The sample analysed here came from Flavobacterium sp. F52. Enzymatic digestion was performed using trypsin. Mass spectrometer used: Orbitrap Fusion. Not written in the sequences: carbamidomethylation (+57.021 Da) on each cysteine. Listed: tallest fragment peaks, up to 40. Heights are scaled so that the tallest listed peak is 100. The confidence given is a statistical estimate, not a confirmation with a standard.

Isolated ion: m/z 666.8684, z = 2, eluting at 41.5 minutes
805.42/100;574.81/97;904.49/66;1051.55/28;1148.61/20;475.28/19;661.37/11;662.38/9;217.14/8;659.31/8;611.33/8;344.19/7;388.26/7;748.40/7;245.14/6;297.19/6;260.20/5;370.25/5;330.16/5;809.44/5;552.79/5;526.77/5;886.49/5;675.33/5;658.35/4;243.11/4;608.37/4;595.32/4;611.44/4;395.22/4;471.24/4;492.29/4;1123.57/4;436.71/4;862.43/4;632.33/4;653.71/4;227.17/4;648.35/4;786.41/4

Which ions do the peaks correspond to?
y2 = 260.20; y3 = 388.26; y4 = 475.28; y10++ = 574.81; precursor-NH3++ = 658.35; y5 = 661.37; y6 = 748.40; y7 = 805.42; y8 = 904.49; y9 = 1051.55; y10 = 1148.61

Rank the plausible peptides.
{"AIPFVGSWSQLK": "99%"}